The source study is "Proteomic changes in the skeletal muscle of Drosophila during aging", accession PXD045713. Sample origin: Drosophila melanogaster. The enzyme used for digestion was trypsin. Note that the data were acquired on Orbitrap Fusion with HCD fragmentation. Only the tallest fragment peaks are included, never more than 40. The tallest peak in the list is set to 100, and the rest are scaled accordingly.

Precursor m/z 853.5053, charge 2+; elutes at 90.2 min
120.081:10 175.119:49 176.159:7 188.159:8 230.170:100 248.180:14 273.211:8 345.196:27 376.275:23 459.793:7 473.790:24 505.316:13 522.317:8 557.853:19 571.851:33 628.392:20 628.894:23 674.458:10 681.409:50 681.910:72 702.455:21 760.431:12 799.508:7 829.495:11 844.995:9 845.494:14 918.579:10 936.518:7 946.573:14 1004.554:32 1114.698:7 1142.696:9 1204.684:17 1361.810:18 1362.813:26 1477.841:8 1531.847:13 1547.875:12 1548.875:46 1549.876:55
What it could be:
1. (+229.16)-DK(+229.16)PFPVLFER | 99%
Chemical formula: C76[13C]8H130N16[15N]2O19
Share of listed intensity explained: 67%
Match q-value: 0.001
From protein: Phytanoyl-CoA dioxygenase domain containing 1 (Phyhd1, Q9VGY8)
Position in protein: 277-286
Species: Drosophila melanogaster
Precursor neutral mass: 1704.996 Da
Fragment annotation: 120.081 (F immonium), 175.119 (y1), 230.170 (whole tag), 345.196 (b1), 522.317 (b5^2), 571.851 (b6^2), 628.392 (b7^2), 628.894 (b7^2+i), 674.458 (a2), 681.409 (y9^2), 681.910 (y9^2+i), 702.455 (b2), 760.431 (y6), 799.508 (b3), 844.995 (parent-NH3^2), 845.494 (parent-NH3^2+i), 918.579 (a4), 946.573 (b4), 1004.554 (y8), 1114.698 (a6), 1142.696 (b6), 1361.810 (y9), 1362.813 (y9+i)